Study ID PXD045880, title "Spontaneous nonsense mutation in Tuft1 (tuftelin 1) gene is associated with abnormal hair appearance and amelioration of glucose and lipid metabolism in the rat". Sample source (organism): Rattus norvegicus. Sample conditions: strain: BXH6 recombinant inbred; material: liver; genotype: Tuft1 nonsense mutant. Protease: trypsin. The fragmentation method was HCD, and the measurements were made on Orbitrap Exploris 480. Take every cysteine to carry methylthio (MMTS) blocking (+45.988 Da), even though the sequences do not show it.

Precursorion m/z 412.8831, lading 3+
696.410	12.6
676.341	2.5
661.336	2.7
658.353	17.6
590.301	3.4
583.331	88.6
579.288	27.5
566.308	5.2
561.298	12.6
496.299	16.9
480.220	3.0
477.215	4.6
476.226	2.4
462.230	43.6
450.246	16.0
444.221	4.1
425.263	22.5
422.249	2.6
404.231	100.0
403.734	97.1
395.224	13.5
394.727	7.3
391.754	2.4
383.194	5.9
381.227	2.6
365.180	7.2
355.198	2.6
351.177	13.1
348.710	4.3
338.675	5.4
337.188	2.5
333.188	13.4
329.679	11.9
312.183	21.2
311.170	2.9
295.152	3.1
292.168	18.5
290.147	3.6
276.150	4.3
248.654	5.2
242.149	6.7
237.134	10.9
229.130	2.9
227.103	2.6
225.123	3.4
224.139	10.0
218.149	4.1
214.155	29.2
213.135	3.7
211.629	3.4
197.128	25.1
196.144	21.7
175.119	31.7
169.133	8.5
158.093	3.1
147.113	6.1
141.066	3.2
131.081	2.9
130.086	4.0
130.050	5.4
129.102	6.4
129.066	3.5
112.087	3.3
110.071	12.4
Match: VHNVEPVESAR (99%)
Intensity explained: 28%; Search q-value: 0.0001; Source protein: Nucleobindin-2 (Nucb2, Q9JI85); Protein positions: 34-44; Species: Rattus norvegicus; Neutral mass: 1235.627 Da
Identified fragments: 175.119 = y1 | 333.188 = y3 | 462.230 = y4 | 561.298 = y5 | 658.353 = y6 | 329.679 = y6^2 | 237.134 = b2 | 351.177 = b3 | 450.246 = b4 | 579.288 = b5 | 290.147 = b5^2 | 676.341 = b6 | 338.675 = b6^2 | 158.093 = y1-NH3 | 229.130 = y2-NH3 | 444.221 = y4-H2O | 422.249 = a4 | 480.220 = internal HNVE | 110.071 = immonium H | 112.087 = immonium R-NH3